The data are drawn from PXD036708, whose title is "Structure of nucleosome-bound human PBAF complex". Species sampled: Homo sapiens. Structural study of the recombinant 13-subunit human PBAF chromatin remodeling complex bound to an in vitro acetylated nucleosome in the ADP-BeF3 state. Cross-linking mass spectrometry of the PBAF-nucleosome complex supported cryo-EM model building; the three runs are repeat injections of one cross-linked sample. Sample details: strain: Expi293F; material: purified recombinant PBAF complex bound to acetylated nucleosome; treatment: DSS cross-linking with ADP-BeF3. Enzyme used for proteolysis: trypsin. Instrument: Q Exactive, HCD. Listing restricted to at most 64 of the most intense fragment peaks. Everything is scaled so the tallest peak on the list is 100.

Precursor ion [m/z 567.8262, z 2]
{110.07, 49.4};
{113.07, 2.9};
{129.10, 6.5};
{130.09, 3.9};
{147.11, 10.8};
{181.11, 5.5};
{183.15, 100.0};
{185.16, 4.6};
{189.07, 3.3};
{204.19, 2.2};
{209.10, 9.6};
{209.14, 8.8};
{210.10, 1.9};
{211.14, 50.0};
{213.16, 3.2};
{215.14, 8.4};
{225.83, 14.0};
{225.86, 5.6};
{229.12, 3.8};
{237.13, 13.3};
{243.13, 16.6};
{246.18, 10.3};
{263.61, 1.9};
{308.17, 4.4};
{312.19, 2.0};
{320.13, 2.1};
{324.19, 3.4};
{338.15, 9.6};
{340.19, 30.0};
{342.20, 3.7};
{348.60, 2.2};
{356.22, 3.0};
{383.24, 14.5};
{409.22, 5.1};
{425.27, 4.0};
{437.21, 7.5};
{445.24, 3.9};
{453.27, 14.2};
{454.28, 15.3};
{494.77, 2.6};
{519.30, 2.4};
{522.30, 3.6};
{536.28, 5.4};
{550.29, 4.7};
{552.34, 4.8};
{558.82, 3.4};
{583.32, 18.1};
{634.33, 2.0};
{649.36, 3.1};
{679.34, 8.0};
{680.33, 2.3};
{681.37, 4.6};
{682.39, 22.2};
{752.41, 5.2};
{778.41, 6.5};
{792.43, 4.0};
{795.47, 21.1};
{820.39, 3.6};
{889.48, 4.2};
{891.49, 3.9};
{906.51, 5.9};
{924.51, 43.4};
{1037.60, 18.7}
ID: PLELVEAHVK
Est. probability: 99%
Molecular formula: C52H87N13O15
Calculated mass: 1133.6445 Da
Precursor mass error: -5.8 ppm
Explained intensity: 87%
Bond coverage: 9 of 9
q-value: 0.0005
Source protein: SWI/SNF complex subunit SMARCC1 (SMARCC1, Q92922)
Residues: 730-739
Termini: one end was not made by the enzyme
Residues the ladder does not order: none
Peak annotations:
  183.15 a2+
  211.14 b2+
  110.07 H immonium
  924.51 y8+
  340.19 b3+
  682.39 y6+
  795.47 y7+
  1037.60 y9+
  583.32 y5+
  243.13 LE internal
  454.28 y4+
  383.24 y3+
  453.27 b4+
  237.13 HV internal
  147.11 y1+
  246.18 y2+
  209.10 AH internal
  338.15 EAH internal
  209.14 HV-CO internal
  215.14 LE-CO internal
  437.21 VEAH internal
  129.10 y1-H2O+
  906.51 y8-H2O+
  181.11 AH-CO internal
  752.41 b7+
  552.34 b5+
  681.37 b6+
  185.16 LV-CO internal
  308.17 AHV internal
  889.48 b8+
  425.27 a4+
  130.09 y1-NH3+
  445.24 b8++
  229.12 VE internal
  342.20 ELV internal
  324.19 ELV-H2O internal
  558.82 parent-H2O++
  213.16 LV internal
  356.22 LEL internal
  494.77 b9++
  519.30 y9++
  320.13 EAH-H2O internal
  312.19 a3+